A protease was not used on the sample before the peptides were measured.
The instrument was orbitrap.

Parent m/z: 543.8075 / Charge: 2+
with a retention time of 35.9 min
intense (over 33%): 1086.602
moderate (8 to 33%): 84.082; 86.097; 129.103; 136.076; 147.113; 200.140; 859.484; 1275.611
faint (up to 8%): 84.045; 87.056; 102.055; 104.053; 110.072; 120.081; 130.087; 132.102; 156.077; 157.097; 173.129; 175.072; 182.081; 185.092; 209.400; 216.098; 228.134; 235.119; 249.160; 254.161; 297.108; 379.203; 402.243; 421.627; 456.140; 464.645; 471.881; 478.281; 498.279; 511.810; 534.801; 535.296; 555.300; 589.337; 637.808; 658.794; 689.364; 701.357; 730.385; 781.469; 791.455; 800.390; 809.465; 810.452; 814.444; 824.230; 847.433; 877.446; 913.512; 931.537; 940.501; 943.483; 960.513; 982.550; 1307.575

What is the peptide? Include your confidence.
#1 NINRPLTMK 99%

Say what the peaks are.
immonium K-NH3 = 84.082, immonium L/I = 86.097, a(1) = 87.056, immonium M = 104.053, y(1)-H2O = 129.103, y(1)-NH3 = 130.087, y(1) = 147.113, a(2) = 200.140, b(2) = 228.134, y(3) = 379.203, b(4) = 498.279, precursor-H2O++ = 534.801, precursor-NH3++ = 535.296, y(5) = 589.337, a(7) = 781.469, b(7)-H2O = 791.455, b(7) = 809.465, y(7) = 859.484, b(8) = 940.501

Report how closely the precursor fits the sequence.
By calculation the m/z is 543.8081, which means an error of -1.0 ppm.

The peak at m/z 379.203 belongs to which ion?
At m/z 379.203 the ion is y(3), which denotes the last 3 residues (TMK), charge 1+.